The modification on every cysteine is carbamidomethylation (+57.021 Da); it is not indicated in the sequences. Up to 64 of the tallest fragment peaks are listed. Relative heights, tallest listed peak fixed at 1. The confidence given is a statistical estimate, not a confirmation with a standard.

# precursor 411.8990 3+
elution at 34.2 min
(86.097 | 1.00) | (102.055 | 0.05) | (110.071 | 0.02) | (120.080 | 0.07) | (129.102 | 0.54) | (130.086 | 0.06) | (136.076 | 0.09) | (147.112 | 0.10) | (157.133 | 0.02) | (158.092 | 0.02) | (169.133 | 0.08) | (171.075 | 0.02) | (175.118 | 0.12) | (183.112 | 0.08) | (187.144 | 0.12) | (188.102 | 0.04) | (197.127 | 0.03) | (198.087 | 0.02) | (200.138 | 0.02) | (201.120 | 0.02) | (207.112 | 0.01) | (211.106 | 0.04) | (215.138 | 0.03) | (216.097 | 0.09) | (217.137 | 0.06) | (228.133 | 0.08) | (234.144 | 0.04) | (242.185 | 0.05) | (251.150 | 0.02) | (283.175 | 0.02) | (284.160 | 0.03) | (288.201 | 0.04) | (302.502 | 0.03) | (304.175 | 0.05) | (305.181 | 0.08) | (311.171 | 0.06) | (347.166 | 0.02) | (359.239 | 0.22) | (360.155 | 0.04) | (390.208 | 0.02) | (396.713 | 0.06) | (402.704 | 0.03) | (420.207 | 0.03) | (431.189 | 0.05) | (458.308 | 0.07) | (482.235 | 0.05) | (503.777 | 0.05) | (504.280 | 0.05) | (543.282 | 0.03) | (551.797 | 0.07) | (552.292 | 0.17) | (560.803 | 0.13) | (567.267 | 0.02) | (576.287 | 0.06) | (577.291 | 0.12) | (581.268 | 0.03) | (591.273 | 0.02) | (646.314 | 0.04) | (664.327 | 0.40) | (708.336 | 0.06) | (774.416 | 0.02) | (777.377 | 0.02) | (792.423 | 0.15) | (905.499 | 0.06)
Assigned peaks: 147.112 = y1, 234.144 = y2, 305.181 = y3, 420.207 = y4, 664.327 = y6, 792.423 = y7, 396.713 = y7^2+, 905.499 = y8, 503.777 = y9^2+, 560.803 = y10^2+, 228.133 = b2, 129.102 = y1-18, 130.086 = y1-17, 646.314 = y6-18, 774.416 = y7-18, 551.797 = y10-18^2+, 552.292 = y10-17^2+, 211.106 = b2-17, 311.171 = b3-18, 200.138 = a2, 187.144 = internal-TI-28, 188.102 = internal-NT-28, 197.127 = internal-TI-18, 198.087 = internal-NT-18, 215.138 = internal-TI, 216.097 = internal-NT, 242.185 = internal-IK, 360.155 = internal-PFD, 431.189 = internal-PFDA, 86.097 = imm L/I, 120.080 = imm F, 504.280 = y9^2+ 13C
Top candidate: INTIKPFDASK
How sure: 99%
Bonds covered: 9 of 10
Source protein: Uncharacterized protein (A0A7M7PWV4)
Taxon: Nasonia vitripennis
Residues whose order the peaks leave open: P6-F7

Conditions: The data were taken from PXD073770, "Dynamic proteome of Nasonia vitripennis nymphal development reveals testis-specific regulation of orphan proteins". Source species: Nasonia vitripennis. The digest was prepared with trypsin. Spectra from Q Exactive HF.